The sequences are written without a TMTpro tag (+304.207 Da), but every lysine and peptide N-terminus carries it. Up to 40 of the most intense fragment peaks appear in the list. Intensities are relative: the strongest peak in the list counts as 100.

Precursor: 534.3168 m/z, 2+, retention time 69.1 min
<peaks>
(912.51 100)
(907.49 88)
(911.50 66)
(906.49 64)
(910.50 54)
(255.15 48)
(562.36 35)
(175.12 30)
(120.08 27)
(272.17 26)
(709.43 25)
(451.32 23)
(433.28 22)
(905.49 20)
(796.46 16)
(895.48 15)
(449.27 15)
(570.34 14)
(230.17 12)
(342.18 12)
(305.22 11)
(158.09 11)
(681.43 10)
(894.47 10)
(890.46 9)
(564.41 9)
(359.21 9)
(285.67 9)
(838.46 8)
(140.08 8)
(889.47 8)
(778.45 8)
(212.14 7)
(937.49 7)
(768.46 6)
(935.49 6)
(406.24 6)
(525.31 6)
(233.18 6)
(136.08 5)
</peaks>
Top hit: GSLFSPR - 0.99
Mods: only the fixed ones
Chemical formula: C42[13C]7H79N11[15N]2O13
Share of listed intensity explained: 34%
Cleavages seen: 5 of 6
Order taken from the database: G1-S2
Annotated peaks: 120.08 (imm(F)), 158.09 (y1-NH3+), 175.12 (y1+), 255.15 (y2-NH3+), 272.17 (y2+), 305.22 (tag ion), 342.18 (y3-NH3+), 359.21 (y3+), 449.27 (b2+), 525.31 (prec-H2O++), 562.36 (b3+), 681.43 (a4+), 709.43 (b4+), 768.46 (a5+), 778.45 (b5-H2O+), 796.46 (b5+)

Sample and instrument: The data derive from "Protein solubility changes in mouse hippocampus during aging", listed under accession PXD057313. Sample: Mus musculus. Sample conditions: run type: fraction series; material: hippocampus; fraction: 8. Cleaved with trypsin. Fragmentation by HCD; spectra measured on Orbitrap Exploris 480.